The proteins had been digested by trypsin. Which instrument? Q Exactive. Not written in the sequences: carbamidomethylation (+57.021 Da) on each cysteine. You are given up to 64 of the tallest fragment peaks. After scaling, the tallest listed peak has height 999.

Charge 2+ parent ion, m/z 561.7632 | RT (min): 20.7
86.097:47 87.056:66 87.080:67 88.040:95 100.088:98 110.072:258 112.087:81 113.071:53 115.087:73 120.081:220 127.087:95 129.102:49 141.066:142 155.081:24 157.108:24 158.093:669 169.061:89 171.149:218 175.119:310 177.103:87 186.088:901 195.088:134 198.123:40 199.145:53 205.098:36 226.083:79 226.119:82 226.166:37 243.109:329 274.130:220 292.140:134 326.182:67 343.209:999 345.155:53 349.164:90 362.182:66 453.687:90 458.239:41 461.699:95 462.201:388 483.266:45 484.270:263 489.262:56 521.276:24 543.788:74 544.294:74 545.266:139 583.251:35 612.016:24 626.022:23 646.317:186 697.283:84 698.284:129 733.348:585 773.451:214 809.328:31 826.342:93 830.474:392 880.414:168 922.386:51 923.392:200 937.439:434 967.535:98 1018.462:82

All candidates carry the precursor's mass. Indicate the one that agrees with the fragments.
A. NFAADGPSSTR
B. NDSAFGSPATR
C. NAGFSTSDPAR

Candidate C, NAGFSTSDPAR.

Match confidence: 99%
Labelled peaks:
87.056  a1
88.040  imm(D)
112.087  imm(R-17)
120.081  imm(F)
157.108  y1-18
158.093  a2
169.061  b2-17
175.119  y1
177.103  internal GF-28
186.088  b2
205.098  internal GF
226.083  b3-17
243.109  b3
326.182  y3-17
343.209  y3
458.239  y4
545.266  y5
646.317  y6
733.348  y7
880.414  y8
937.439  y9